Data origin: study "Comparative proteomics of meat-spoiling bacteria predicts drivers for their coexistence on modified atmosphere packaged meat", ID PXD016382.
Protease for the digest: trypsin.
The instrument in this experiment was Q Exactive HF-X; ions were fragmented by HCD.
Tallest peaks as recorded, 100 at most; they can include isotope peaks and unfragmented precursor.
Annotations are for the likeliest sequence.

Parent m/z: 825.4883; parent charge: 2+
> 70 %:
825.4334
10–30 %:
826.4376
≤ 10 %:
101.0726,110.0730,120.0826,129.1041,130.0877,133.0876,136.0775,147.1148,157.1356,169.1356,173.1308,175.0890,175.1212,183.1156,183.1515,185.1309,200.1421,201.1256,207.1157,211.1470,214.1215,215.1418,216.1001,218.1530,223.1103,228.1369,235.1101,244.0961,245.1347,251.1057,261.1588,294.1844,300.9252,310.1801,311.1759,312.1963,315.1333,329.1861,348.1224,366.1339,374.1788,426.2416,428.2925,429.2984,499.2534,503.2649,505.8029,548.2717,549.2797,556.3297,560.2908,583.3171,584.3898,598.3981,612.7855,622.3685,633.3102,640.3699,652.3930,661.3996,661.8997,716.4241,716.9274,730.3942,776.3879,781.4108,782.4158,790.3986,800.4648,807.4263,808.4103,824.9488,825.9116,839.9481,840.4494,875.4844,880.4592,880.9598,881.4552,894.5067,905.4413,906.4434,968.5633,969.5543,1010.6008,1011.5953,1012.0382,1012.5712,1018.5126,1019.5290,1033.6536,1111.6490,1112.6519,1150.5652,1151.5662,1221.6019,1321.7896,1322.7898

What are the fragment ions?
y1 = 147.1148; y2 = 218.1530; y4 = 428.2925; y6 = 598.3981; y8 = 800.4648; y10 = 1010.6008; y10++ = 505.8029; y11 = 1111.6490; y11++ = 556.3297; y13 = 1321.7896; y13++ = 661.3996; b2 = 201.1256; b3 = 329.1861; b4 = 426.2416; b6 = 640.3699; y1-H2O = 129.1041; y1-NH3 = 130.0877; y2-H2O = 200.1421; y13-H2O++ = 652.3930; y14-H2O++ = 716.4241; b2-H2O = 183.1156; b3-H2O = 311.1759; b6-H2O = 622.3685; a2 = 173.1308; internal PIT-H2O = 294.1844; internal PIT = 312.1963; internal PISN[Deamidated]GI = 583.3171; immonium Q = 101.0726; y4 isotope = 429.2984; y13++ isotope = 661.8997; y14-H2O++ isotope = 716.9274; y10 isotope = 1011.5953; y11 isotope = 1112.6519; y13 isotope = 1322.7898

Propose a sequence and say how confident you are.
LSQPITPISN[Deamidated]GIPLAK (firm, 98%)

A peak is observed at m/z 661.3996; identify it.
The peak at m/z 661.3996 is the ion y13++, which here means the last 13 residues (PITPISNGIPLAK), charge 2+.

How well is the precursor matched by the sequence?
Theory gives m/z 825.4773; the error is then +13.4 ppm.

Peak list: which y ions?
y1, y2, y4, y6, y8, y10, y11 and y13.